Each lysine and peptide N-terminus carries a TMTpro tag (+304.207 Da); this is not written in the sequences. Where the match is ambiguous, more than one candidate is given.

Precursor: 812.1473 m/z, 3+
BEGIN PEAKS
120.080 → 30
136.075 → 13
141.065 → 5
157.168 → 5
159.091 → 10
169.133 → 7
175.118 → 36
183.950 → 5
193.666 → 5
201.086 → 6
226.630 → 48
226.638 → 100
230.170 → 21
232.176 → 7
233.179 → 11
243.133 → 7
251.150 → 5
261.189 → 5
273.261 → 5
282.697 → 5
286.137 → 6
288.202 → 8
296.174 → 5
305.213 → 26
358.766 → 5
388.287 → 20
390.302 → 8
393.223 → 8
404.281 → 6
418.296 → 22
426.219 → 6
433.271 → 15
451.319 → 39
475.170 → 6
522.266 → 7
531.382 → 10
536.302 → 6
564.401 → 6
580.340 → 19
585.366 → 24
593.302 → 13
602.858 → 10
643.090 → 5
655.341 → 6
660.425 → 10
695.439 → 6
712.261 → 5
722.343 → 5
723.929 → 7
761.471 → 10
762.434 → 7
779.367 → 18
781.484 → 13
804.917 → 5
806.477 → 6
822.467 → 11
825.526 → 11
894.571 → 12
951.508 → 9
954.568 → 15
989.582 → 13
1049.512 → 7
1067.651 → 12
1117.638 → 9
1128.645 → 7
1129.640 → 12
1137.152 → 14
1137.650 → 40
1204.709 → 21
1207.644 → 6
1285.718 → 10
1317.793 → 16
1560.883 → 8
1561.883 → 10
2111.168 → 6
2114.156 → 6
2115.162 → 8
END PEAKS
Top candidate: LLETIDQLHLEFAKR
Confidence in the match: confident
Other candidates: n/a
Mods: only the fixed ones; Formula: C99[13C]14H186N24[15N]4O30; Calculated mass: 2433.4241 Da; Mass error: -1.6 ppm; Bonds covered: 12 of 14; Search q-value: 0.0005; Source protein: Alpha-actinin-2 (Actn2, Q9JI91); Protein positions: 510-524; Species: Mus musculus; Order not fixed by the main ion series: F12-K14
Fragment annotation: F immonium (120.080) | y1 (175.118) | whole tag (305.213) | a1 (390.302) | b1 (418.296) | b2 (531.382) | y7^2+ (602.858) | b3 (660.425) | b4 (761.471) | precursor-NH3^3+ (806.477) | y4 (825.526) | y5 (954.568) | b6 (989.582) | y6 (1067.651) | b7 (1117.638) | y7 (1204.709) | y8 (1317.793) | y10 (1560.883) | y10 iso1 (1561.883)

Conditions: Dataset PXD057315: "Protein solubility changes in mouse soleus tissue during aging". Sample source (organism): Mus musculus. Experimental condition: run type: fraction series; material: soleus muscle; fraction: 30. The proteins were cleaved with trypsin. MS2 spectra: HCD, acquired on Orbitrap Exploris 480.